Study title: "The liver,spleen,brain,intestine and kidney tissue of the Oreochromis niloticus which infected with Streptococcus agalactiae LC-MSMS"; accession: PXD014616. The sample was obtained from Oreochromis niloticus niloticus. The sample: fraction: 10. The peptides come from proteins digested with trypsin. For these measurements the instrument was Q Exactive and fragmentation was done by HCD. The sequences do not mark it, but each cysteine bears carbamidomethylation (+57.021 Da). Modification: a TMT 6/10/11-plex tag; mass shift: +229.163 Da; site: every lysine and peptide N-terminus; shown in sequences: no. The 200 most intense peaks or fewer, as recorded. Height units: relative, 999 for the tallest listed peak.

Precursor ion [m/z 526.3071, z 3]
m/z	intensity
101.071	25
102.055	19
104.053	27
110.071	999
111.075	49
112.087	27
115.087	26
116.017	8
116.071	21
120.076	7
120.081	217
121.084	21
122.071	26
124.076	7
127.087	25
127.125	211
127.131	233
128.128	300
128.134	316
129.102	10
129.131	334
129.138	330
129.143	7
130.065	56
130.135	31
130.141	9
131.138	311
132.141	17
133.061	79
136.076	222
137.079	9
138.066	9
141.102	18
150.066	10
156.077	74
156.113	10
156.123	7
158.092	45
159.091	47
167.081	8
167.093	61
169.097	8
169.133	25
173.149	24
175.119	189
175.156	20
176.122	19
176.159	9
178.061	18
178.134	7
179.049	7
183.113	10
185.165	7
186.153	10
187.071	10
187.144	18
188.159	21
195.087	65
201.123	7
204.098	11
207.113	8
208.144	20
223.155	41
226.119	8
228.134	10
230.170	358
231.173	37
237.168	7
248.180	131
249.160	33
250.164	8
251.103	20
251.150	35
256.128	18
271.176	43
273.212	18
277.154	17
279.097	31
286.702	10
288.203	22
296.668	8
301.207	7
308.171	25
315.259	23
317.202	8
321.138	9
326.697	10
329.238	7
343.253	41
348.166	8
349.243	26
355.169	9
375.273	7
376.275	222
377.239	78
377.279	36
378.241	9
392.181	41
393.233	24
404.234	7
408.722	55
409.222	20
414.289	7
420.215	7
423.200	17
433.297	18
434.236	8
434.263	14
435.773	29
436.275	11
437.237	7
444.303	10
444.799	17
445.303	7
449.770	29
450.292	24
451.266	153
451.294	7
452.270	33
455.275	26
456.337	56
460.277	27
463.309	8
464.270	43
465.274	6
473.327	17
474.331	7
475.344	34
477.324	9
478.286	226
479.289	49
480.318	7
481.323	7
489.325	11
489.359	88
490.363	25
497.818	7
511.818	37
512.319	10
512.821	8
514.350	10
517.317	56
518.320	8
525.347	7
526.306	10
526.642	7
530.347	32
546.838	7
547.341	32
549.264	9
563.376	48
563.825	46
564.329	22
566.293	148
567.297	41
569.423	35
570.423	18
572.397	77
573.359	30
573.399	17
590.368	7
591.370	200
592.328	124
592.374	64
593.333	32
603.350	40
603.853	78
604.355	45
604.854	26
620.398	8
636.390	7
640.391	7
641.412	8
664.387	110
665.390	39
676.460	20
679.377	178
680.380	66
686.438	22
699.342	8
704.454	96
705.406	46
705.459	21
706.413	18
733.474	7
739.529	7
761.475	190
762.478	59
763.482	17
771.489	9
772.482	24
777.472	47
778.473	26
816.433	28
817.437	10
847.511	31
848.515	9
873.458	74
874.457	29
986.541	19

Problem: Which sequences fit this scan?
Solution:
1. FTLLGHLDYIR, probability 0.99

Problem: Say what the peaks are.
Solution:
175.119,y1
288.203,y2
451.266,y3
566.293,y4
679.377,y5
816.433,y6
408.722,y6^2
873.458,y7
437.237,y7^2
986.541,y8
377.239,b1
478.286,b2
591.370,b3
704.454,b4
761.475,b5
449.770,b6^2
563.825,b8^2
158.092,y1-NH3
271.176,y2-NH3
434.236,y3-NH3
549.264,y4-NH3
592.328,y10-NH3^2
460.277,b2-H2O
573.359,b3-H2O
686.438,b4-H2O
349.243,a1
450.292,a2
563.376,a3
676.460,a4
526.306,precursor^3
167.093,int(GH-CO)
195.087,int(GH)
223.155,int(HL-CO)
249.160,int(YI-CO)
251.103,int(DY-CO)
251.150,int(HL)
277.154,int(YI)
279.097,int(DY)
308.171,int(LGH)
392.181,int(LDY)
423.200,int(GHLD)
110.071,immonium H
112.087,immonium R-NH3
120.081,immonium F
136.076,immonium Y
230.170,cleaved tag
127.125,tag reporter
127.131,tag reporter
128.128,tag reporter
128.134,tag reporter
129.131,tag reporter
129.138,tag reporter
129.143,tag reporter
130.135,tag reporter
130.141,tag reporter
131.138,tag reporter
111.075,immonium H 13C
121.084,immonium F 13C
132.141,tag reporter 13C
137.079,immonium Y 13C
176.122,y1 13C
231.173,cleaved tag 13C
250.164,int(YI-CO) 13C
378.241,b1 13C
409.222,y6^2 13C
451.294,a2 13C
452.270,y3 13C
479.289,b2 13C
526.642,precursor^3 13C
564.329,b8^2 13C
567.297,y4 13C
592.374,b3 13C
680.380,y5 13C
705.459,b4 13C
762.478,b5 13C
763.482,b5 13C2
817.437,y6 13C
874.457,y7 13C

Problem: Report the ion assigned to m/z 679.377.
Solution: m/z 679.377, ion y5, the last 5 residues (LDYIR), charge 1+.

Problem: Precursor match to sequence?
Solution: The m/z calculates to 526.3065, so the error is +1.2 ppm.